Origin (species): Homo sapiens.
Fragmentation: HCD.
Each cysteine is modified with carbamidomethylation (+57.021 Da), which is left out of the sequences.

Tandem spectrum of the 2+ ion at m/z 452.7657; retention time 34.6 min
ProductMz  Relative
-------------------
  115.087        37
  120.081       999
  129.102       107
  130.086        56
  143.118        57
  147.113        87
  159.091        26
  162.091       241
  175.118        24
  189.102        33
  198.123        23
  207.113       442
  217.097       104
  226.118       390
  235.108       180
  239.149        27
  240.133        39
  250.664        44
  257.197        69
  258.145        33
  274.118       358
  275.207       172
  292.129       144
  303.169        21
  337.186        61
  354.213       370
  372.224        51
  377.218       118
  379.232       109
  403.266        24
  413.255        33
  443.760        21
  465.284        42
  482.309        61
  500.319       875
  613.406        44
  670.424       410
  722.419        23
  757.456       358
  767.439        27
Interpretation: FSGLPQKK, probability 99%
Mods: none; Theoretical neutral mass: 903.5178 Da; Intensity explained: 87%; Protein: Probable arginine--tRNA ligase, mitochondrial (RARS2, Q5T160); Residues: 119-126; Precursor neutral mass: 903.517 Da
Fragment annotation: y(1) = 147.113, y(2) = 275.207, y(3) = 403.266, y(4) = 500.319, y(4)^2+ = 250.664, y(5) = 613.406, y(6) = 670.424, y(7) = 757.456, y(7)^2+ = 379.232, b(2) = 235.108, b(3) = 292.129, y(1)-H2O = 129.102, y(1)-NH3 = 130.086, y(2)-H2O = 257.197, y(4)-H2O = 482.309, b(2)-H2O = 217.097, b(3)-H2O = 274.118, a(2) = 207.113, prec-H2O^2+ = 443.760, internal-PQ-CO = 198.123, internal-PQ = 226.118, internal-SGL-H2O = 240.133, internal-SGL = 258.145, internal-PQK = 354.213, immonium F = 120.081